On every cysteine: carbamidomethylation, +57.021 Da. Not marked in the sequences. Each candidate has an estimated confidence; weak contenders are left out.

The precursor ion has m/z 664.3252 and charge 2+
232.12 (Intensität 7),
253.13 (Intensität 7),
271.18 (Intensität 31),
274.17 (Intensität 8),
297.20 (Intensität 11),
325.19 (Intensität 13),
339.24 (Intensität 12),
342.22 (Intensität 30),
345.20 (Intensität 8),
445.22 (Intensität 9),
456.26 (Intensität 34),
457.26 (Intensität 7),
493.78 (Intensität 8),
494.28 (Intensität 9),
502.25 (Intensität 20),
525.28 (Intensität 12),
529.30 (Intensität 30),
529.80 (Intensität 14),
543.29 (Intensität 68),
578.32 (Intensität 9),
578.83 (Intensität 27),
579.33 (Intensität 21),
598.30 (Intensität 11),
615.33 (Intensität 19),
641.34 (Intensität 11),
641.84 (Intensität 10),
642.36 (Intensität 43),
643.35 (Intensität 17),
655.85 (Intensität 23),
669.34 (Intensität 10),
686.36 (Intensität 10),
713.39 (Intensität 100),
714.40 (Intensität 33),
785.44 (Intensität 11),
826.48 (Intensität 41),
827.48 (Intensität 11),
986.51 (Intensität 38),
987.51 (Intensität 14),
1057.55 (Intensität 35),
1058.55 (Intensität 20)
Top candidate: GNVACLAVSHDGK - secure
Modifications: only the fixed ones
Elemental formula: C54H90N18O19S
Monoisotopic mass: 1326.6350 Da
Precursor mass error: +0.6 ppm
Backbone bonds with an ion: 8 of 12
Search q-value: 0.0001
Protein's organism: Saccharomyces cerevisiae
Observed mass: 1326.636 Da
Residues the ladder does not order: G1-N2, H10-K13
Labelled peaks:
713.39 → y7
543.29 → y5
642.36 → y6
826.48 → y8
986.51 → y9
1057.55 → y10
456.26 → y4
714.40 → y7 iso1
271.18 → b3
529.30 → y10^2+
342.22 → b4
578.83 → y11^2+
502.25 → b5
1058.55 → y10 iso1
615.33 → b6
643.35 → y6 iso1
987.51 → y9 iso1
325.19 → b4-NH3
525.28 → y5-H2O
827.48 → y8 iso1
785.44 → b8
598.30 → b6-NH3
669.34 → b7-NH3
686.36 → b7
493.78 → y9^2+
457.26 → y4 iso1
253.13 → b3-H2O

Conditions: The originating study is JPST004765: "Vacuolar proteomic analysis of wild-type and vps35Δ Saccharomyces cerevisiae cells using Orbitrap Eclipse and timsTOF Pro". organism=Saccharomyces cerevisiae. Experimental condition: strain: BY4741; material: isolated vacuoles; genotype: vps35 deletion; time: stationary phase. Enzyme used for proteolysis: trypsin. Low-resolution MS/MS; allow 0.5 m/z on fragment masses.